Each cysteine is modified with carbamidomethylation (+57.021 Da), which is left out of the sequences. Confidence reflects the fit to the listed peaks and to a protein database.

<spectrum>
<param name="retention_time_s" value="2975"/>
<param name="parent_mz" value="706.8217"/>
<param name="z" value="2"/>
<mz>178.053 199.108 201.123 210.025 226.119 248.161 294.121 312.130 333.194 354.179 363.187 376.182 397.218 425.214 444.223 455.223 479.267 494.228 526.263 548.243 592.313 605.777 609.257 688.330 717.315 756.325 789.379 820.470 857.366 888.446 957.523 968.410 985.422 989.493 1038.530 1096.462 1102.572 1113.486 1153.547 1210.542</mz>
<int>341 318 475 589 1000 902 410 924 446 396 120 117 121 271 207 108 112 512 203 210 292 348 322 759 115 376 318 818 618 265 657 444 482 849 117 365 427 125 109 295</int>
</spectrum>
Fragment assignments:
m/z 248.161: y2 +TK
m/z 363.187: y3 +D
m/z 494.228: y4 +M
m/z 609.257: y5 +D
m/z 756.325: y6 +F
m/z 857.366: y7 +T
m/z 985.422: y8 +Q
m/z 1113.486: y9 +Q
m/z 1210.542: y10 +P
m/z 605.777: y10²⁺
m/z 968.410: y8-NH3
m/z 1096.462: y9-NH3
m/z 548.243: y9-H2O²⁺
m/z 354.179: PQQ internal
m/z 455.223: TPQQ internal
Rank 1: TTPQQTFDMDTK
Probability: 99%
PTMs: none
Molecular formula: C59H93N15O23S
Calculated mass: 1411.6289 Da
Mass error: -0.1 ppm
Intensity explained: 35%
Cleavages seen: 9 of 11
Protein: Apolipoprotein B-100 (LOC106571178, A0A1S3M854)
Protein positions: 2660-2671
Neutral mass: 1411.629 Da
Peptide ends: one end was not made by the enzyme

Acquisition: The analysed material came from Salmo salar. The sample was digested using trypsin. Acquisition instrument: Q Exactive.